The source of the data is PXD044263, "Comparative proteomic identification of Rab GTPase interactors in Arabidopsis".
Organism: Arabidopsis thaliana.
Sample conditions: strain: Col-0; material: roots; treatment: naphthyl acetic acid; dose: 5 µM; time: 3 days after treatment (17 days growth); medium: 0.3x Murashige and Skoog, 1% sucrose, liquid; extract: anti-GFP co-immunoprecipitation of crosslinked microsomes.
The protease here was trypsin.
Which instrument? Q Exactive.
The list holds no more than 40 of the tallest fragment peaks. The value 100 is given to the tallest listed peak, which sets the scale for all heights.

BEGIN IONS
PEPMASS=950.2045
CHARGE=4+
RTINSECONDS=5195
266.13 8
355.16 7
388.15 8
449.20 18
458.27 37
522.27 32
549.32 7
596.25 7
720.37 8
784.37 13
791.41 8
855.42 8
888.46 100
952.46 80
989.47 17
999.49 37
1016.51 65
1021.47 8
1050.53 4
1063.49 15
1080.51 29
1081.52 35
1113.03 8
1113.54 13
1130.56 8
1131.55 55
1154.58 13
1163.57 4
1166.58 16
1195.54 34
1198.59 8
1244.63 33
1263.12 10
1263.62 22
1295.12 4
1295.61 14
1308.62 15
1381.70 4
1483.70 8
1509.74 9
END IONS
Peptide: YGLDGNTIDFIGHAVALHTNDQHLDQPAFDTVM(ox)R
Probability correct: 90%
Elemental formula: C166H249N47O54S
Theoretical neutral mass: 3796.7904 Da
Intensity explained: 78%
Backbone bonds with an ion: 9 of 33
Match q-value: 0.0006
Protein match: Guanosine nucleotide diphosphate dissociation inhibitor 2 (GDI2, O24653)
Protein positions: 174-207
Protein's organism: Arabidopsis thaliana
Order not fixed by the main ion series: Y1-D4, G5-I11, G12-D21, Q22-H23, P27-A28, F29-D30, T31-R34
Labelled peaks:
y(4): 522.27
y(6): 784.37
y(8): 952.46
y(9): 1080.51
y(10): 1195.54
y(11): 1308.62
y(23)²⁺: 1295.12
b(4): 449.20
b(21)²⁺: 1113.03
y(4)-CH4SO: 458.27
y(6)-CH4SO: 720.37
y(8)-CH4SO: 888.46
y(9)-CH4SO: 1016.51
y(9)-NH3: 1063.49
y(10)-CH4SO: 1131.55
y(11)-CH4SO: 1244.63
y(13)-CH4SO: 1509.74
y(23)-CH4SO²⁺: 1263.12
internal GHA: 266.13
internal DGNT: 388.15
y(9) iso1: 1081.52
b(21)²⁺ iso1: 1113.54
y(23)-CH4SO²⁺ iso1: 1263.62